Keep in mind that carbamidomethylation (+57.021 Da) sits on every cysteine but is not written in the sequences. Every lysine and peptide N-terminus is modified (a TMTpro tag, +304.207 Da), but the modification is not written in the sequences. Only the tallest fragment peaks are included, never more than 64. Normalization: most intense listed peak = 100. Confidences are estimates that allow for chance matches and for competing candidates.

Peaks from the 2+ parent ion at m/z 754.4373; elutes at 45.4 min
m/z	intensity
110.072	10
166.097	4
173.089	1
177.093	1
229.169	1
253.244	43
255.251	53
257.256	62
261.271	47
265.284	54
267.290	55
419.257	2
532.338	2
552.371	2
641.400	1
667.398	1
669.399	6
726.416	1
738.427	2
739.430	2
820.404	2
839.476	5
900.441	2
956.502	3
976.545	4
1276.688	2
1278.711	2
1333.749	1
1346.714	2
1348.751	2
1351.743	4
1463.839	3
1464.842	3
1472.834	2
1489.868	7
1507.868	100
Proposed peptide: GGIHTADTK
Chance of being right: 0.90
Modifications: only the fixed ones | Molecular formula: C53[13C]14H112N14[15N]4O20 | Monoisotopic mass: 1506.8651 Da | Share of listed intensity explained: 28% | Bond coverage: 6 of 8 | Precursor neutral mass: 1506.860 Da | Order not fixed by the main ion series: G1-G2, T8-K9
Assignments:
110.072	10	H immonium
166.097	4	?
173.089	1	?
177.093	1	?
229.169	1	?
253.244	43	?
255.251	53	?
257.256	62	?
261.271	47	?
265.284	54	?
267.290	55	?
419.257	2	b(2)
532.338	2	b(3)
552.371	2	y(2)
641.400	1	a(4)
667.398	1	y(3)
669.399	6	b(4)
726.416	1	?
738.427	2	y(4)
739.430	2	?
820.404	2	?
839.476	5	y(5)
900.441	2	?
956.502	3	b(7)
976.545	4	y(6)
1276.688	2	?
1278.711	2	?
1333.749	1	?
1346.714	2	?
1348.751	2	?
1351.743	4	?
1463.839	3	?
1464.842	3	?
1472.834	2	?
1489.868	7	?
1507.868	100	precursor

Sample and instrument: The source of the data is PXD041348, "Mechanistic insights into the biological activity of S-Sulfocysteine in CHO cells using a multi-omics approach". Species: Cricetulus griseus. The sample: run type: fraction series; strain: CHO-K1 GS; material: cells; extract: tryptic peptides, high pH reversed-phase fraction; fraction: fraction 3. The proteins were cleaved with trypsin. The instrument was timsTOF Pro.